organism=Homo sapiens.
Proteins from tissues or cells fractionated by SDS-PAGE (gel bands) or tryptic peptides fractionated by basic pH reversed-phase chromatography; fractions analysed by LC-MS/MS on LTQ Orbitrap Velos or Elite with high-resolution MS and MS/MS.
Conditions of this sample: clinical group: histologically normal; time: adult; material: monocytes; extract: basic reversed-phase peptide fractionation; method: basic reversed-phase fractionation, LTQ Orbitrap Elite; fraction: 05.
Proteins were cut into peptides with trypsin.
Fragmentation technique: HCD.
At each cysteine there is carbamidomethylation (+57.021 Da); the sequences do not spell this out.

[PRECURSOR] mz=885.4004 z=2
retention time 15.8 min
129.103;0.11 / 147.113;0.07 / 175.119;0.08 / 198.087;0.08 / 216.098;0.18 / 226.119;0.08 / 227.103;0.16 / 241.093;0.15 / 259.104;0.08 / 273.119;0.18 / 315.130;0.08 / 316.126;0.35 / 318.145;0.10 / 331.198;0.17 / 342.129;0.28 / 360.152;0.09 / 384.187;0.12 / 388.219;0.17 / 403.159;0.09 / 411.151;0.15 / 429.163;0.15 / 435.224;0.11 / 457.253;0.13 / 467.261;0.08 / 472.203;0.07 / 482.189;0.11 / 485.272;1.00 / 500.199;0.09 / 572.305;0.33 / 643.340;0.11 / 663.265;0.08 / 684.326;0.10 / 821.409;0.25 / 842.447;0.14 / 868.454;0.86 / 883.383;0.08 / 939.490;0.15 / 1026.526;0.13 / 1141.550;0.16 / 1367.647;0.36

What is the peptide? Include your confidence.
[Carbamyl]-SQGSPEDSAPQASPGPSK 99%

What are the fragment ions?
y1-H2O at 129.103, y1 at 147.113, int. PQ at 226.119, int. PE at 227.103, b2-H2O at 241.093, b2 at 259.104, int. QGS at 273.119, b3 at 316.126, y3 at 331.198, int. PED at 342.129, int. SAPQ at 384.187, y4 at 388.219, b4 at 403.159, int. SPED at 429.163, y5-H2O at 467.261, y5 at 485.272, int. PEDSA at 500.199, y6 at 572.305, y7 at 643.340, y14++ at 684.326, y9 at 868.454, y10 at 939.490, y11 at 1026.526, y12 at 1141.550, y14 at 1367.647

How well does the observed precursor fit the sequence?
The computed m/z is 885.4005; the error is therefore -0.1 ppm.

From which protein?
GEM-interacting protein (GMIP, Q9P107), residues 231 to 248.

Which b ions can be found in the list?
b2, b3 and b4.